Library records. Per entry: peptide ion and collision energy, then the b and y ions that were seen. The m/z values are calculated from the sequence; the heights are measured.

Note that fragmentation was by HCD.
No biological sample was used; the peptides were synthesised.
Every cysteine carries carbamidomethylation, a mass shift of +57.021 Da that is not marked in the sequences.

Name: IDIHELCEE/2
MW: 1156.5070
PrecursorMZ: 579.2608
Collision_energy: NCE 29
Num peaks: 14
148.060 879 y1
229.118 130 b2
277.103 220 y2
437.134 250 y3
441.213 120 b7(2+)
479.261 240 b4
505.734 50 b8(2+)
608.304 999 b5
721.388 939 b6
816.319 30 y6
881.419 889 b7
929.403 150 y7
1010.461 589 b8
1044.430 260 y8

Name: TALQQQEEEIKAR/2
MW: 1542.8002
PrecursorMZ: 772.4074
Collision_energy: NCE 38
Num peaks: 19
173.092 999 b2
175.119 360 y1
246.156 320 y2
286.176 300 b3
374.251 410 y3
414.235 120 b4
487.335 420 y4
542.293 40 b5
565.794 10 y9(2+)
616.378 380 y5
629.823 20 y10(2+)
686.365 40 y11(2+)
745.420 450 y6
874.463 629 y7
1002.521 649 y8
1130.580 719 y9
1258.639 330 y10
1371.723 90 y11
1442.760 10 y12

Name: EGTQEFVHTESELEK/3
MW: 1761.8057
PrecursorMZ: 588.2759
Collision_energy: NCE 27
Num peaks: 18
147.113 80 y1
187.071 40 b2
276.155 40 y2
389.239 40 y3
418.206 20 y7(2+)
486.735 440 y8(2+)
518.282 10 y4
536.269 240 y9(2+)
605.314 80 y5
609.804 819 y10(2+)
674.325 999 y11(2+)
734.357 70 y6
738.354 230 y12(2+)
788.878 150 y13(2+)
817.389 130 y14(2+)
835.404 200 y7
972.463 110 y8
1071.532 20 y9

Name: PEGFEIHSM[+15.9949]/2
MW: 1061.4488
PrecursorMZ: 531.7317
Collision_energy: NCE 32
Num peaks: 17
166.053 390 y1
227.103 869 b2
253.085 519 y2
284.124 270 b3
390.144 999 y3
405.693 210 b7(2+)
431.193 100 b4
449.209 130 b8(2+)
503.228 310 y4
560.235 270 b5
632.271 180 y5
673.319 230 b6
779.339 90 y6
810.378 110 b7
836.361 929 y7
897.410 20 b8
965.403 539 y8

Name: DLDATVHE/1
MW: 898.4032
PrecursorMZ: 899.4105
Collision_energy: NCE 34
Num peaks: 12
229.118 80 b2
285.119 999 y2
344.145 180 b3
384.188 140 y3
415.182 90 b4
485.235 60 y4
516.230 110 b5
556.273 70 y5
615.298 20 b6
671.299 20 y6
752.357 60 b7
784.384 20 y7

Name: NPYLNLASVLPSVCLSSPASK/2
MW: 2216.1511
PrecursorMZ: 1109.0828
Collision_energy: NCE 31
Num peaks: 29
147.113 30 y1
212.103 190 b2
234.145 80 y2
305.182 30 y3
375.166 539 b3
402.235 340 y4
488.250 370 b4
489.267 210 y5
576.299 190 y6
602.293 170 b5
623.329 20 y12(2+)
689.383 130 y7
715.377 230 b6
716.379 70 y14(2+)
786.414 110 b7
849.413 180 y8
873.446 50 b8
948.482 60 y9
972.515 30 b9
1035.514 50 y10
1085.599 50 b10
1132.567 999 y11
1245.651 430 y12
1344.719 140 y13
1431.751 350 y14
1502.788 320 y15
1615.872 90 y16
1729.915 100 y17
1842.999 30 y18

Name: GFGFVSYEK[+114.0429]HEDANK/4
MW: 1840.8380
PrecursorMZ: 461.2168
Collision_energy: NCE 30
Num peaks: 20
147.113 140 y1
205.097 440 b2
224.114 10 y4(2+)
261.156 110 y2
262.119 50 b3
332.193 120 y3
357.164 10 y6(2+)
409.187 20 b4
445.537 10 y10(3+)
447.220 70 y4
478.233 110 y7(2+)
478.560 70 y11(3+)
542.755 130 y8(2+)
576.262 90 y5
624.286 330 y9(2+)
667.802 999 y10(2+)
713.321 160 y6
717.336 420 y11(2+)
955.459 70 y7
1084.502 50 y8

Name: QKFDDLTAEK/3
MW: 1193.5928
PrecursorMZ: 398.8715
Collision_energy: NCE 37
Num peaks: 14
147.113 999 y1
224.624 42 y4(2+)
257.161 42 b2
276.155 572 y2
347.193 697 y3
404.229 73 b3
448.240 770 y4
519.256 42 b4
524.751 31 b9(2+)
533.774 21 y9(2+)
561.324 73 y5
634.283 73 b5
676.351 31 y6
791.378 31 y7

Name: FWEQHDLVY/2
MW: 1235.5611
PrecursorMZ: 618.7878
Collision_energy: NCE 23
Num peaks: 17
182.081 879 y1
281.150 300 y2
334.155 230 b2
422.175 100 b6(2+)
463.198 30 b3
478.717 509 b7(2+)
528.251 470 b8(2+)
545.254 30 y8(2+)
591.256 20 b4
646.320 30 y5
728.315 30 b5
774.378 40 y6
843.342 130 b6
903.421 280 y7
956.426 959 b7
1055.495 999 b8
1089.500 50 y8

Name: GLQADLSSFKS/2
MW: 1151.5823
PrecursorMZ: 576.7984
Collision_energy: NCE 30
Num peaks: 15
106.050 30 y1
171.113 599 b2
234.145 230 y2
299.171 400 b3
370.208 80 b4
381.213 120 y3
468.245 170 y4
485.235 60 b5
491.746 170 y9(2+)
548.288 40 y10(2+)
555.277 480 y5
668.361 240 y6
783.388 440 y7
854.425 999 y8
982.484 400 y9